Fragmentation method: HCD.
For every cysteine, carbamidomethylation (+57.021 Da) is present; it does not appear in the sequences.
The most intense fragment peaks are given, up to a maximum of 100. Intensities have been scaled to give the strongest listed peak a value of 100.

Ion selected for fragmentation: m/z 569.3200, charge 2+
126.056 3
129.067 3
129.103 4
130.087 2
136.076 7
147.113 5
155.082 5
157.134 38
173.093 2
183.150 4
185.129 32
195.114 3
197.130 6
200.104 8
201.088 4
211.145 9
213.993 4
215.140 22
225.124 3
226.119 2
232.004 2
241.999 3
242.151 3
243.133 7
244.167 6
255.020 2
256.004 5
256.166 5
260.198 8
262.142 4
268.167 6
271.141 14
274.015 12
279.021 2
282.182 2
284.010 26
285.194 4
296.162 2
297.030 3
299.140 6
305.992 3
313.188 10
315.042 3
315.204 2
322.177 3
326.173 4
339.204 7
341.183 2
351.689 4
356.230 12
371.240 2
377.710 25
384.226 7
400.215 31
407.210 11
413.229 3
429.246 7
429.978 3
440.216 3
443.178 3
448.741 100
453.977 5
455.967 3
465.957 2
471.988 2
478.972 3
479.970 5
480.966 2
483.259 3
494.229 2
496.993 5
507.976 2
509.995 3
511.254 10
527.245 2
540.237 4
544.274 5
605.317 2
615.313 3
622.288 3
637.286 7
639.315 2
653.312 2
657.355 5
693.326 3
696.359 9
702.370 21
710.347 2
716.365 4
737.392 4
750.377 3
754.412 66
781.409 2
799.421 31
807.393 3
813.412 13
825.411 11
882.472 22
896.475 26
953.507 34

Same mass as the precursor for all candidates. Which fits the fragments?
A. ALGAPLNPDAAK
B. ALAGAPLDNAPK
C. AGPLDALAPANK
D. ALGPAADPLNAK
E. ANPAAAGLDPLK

Answer: B, ALAGAPLDNAPK. Ion matches (b and y): 9 for A, 15 for B, 7 for C, 10 for D and 2 for E.

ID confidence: secure
Assignments:
ion	m/z
y(1) +K	147.113
y(2) +P	244.167
y(3) +A	315.204
y(4) +N	429.246
y(5) +D	544.274
y(6) +L	657.355
y(7) +P	754.412
y(7)²⁺	377.710
y(8)²⁺ +A	413.229
y(9) +G	882.472
y(10) +A	953.507
b(2) +AL	185.129
b(3) +A	256.166
b(4) +G	313.188
b(5) +A	384.226
y(1)-H2O	129.103
y(1)-NH3	130.087
y(5)-NH3	527.245
y(7)-NH3	737.392
a(2)	157.134
a(4)	285.194
a(5)	356.230
int(AGA)	200.104
int(GAP)	226.119
int(LAG)	242.151
int(APL)	282.182
int(PLD)	326.173
int(GAPL)	339.204
int(PLDN)	440.216
int(PLDNA)	511.254